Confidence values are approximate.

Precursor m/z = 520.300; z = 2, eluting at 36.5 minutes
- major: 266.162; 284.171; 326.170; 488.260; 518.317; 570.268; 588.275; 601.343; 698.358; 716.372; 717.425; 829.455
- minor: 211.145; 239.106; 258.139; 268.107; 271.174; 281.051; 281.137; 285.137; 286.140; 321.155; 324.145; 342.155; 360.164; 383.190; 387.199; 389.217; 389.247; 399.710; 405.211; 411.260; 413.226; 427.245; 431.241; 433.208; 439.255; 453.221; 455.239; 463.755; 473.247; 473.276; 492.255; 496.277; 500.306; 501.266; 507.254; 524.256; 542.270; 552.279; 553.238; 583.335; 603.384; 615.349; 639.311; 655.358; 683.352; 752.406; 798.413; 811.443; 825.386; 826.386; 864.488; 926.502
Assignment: LPIDLGFHK - confident, 99%
Elemental formula: C50H78N12O12; Bonds covered: 7 of 8; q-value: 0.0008; Measured neutral mass: 1038.585 Da; Residues the ladder does not order: H8-K9
Ion assignments:
  211.15 b2
  266.16 y2-H2O
  284.17 y2
  286.14 DLG internal
  326.17 PID internal
  342.16 GFH internal
  411.26 a4
  413.23 y3-H2O
  431.24 y3
  433.21 DLGF internal
  439.26 b4
  455.24 y8-NH3^2+
  463.76 y8^2+
  488.26 y4
  496.28 PIDLG internal
  601.34 y5
  698.36 y6-H2O
  716.37 y6
  811.44 y7-H2O
  829.46 y7
  926.50 y8

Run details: Biological source: Arabidopsis thaliana. Sample conditions: extract: IgG bead affinity purification, in-gel tryptic digest. The protease used was trypsin. Measured on maXis.